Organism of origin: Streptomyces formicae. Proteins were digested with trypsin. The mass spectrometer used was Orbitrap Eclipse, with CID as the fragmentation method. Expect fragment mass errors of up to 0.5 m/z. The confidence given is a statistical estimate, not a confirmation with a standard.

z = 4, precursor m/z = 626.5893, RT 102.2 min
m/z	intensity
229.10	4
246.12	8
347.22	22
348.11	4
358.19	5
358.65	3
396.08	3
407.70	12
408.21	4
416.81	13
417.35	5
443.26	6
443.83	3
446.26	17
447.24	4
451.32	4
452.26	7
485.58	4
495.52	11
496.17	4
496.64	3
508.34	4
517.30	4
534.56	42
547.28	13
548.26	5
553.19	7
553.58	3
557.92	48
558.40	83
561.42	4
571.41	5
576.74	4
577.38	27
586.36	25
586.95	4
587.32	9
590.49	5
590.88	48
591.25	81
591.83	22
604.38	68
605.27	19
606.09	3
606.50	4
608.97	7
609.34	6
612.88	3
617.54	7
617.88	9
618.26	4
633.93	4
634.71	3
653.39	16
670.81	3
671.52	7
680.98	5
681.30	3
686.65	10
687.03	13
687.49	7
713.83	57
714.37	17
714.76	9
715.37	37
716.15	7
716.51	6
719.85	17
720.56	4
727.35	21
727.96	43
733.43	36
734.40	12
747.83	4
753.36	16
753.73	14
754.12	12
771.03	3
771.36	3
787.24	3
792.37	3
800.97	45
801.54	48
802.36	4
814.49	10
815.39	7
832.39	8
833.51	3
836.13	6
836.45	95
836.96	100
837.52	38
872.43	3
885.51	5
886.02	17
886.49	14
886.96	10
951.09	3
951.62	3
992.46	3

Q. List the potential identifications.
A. [TMTpro]-LALDHVEEELFAVEGTVTAR [firm]

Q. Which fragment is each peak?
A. y2+ 246.12; y3+ 347.22; y8++ 416.81; y4+ 446.26; y4+ 13C 447.24; y5+ 547.28; y5+ 13C 548.26; y6-H2O+ 586.36; y6+ 604.38; y6+ 13C 605.27; b10++ 727.35; y7+ 733.43; y7+ 13C 734.40; b11++ 800.97; y8-H2O+ 814.49; y8+ 832.39; y8+ 13C 833.51; b12++ 836.45; b13++ 886.02

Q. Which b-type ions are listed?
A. b10, b11, b12 and b13.

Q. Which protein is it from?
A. N-acetylglucosamine-6P-responsive transcriptional repressor NagC, ROK family (KY5_0415, A0A291Q1N2), residues 365 to 384.